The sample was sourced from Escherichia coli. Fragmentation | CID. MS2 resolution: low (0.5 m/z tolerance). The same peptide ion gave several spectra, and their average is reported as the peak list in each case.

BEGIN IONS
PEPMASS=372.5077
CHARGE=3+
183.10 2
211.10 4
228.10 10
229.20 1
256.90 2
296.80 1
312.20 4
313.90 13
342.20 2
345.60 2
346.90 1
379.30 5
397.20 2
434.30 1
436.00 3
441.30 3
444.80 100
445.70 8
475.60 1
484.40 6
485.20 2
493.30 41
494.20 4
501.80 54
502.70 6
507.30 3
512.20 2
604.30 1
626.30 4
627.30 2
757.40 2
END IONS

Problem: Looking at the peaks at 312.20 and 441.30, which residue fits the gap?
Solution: A difference of 129.10 is observed; it matches glutamate (E), residue mass 129.04.

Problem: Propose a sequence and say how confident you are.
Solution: LNMMNAEHR
Assignment confidence: very strong

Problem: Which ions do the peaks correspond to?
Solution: b2-17 at 211.10, b2 at 228.10, y4(2+) at 256.90, y2 at 312.20, y5(2+) at 313.90, y6(2+) at 379.30, y3 at 441.30, y7(2+) at 444.80, y8(2+) at 501.80, b5 at 604.30, y5 at 626.30, y5 iso1 at 627.30, y6 at 757.40